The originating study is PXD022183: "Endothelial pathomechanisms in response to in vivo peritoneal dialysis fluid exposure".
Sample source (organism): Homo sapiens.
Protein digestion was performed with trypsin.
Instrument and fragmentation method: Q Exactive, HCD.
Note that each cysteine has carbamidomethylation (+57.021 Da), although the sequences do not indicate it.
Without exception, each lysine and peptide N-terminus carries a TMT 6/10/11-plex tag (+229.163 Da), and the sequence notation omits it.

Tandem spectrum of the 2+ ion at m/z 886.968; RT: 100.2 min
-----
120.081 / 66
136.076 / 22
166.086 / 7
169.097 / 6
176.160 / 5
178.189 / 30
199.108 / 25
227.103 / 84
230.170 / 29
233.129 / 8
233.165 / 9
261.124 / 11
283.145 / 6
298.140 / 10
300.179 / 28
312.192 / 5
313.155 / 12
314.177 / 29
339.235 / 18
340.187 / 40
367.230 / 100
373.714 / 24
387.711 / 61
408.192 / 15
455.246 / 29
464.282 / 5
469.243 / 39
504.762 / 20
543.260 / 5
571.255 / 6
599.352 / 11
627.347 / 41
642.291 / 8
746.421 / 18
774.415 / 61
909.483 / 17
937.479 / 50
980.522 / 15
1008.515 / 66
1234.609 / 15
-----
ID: HPYFYAPELLFF
Match confidence: 0.99
Molecular formula: C89[13C]4H122N15[15N]O19
Backbone bonds with an ion: 9 of 11
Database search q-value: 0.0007
Precursor neutral mass: 1771.921 Da
Assigned peaks: b1 at 367.230, internal PE at 227.103, F immonium at 120.081, b6 at 1008.515, b4 at 774.415, b5 at 937.479, b3 at 627.347, internal PEL at 340.187, tag ion at 230.170, internal PE-CO at 199.108, Y immonium at 136.076, b6(2+) at 504.762, a4 at 746.421, a1 at 339.235, a5 at 909.483, internal PYF at 408.192, b8 at 1234.609, a6 at 980.522, y2 at 313.155, a3 at 599.352, internal PY at 261.124, internal APE at 298.140, internal PYFYA at 642.291, internal PY-CO at 233.129, y1 at 166.086, internal AP at 169.097, internal PYFY at 571.255, b2 at 464.282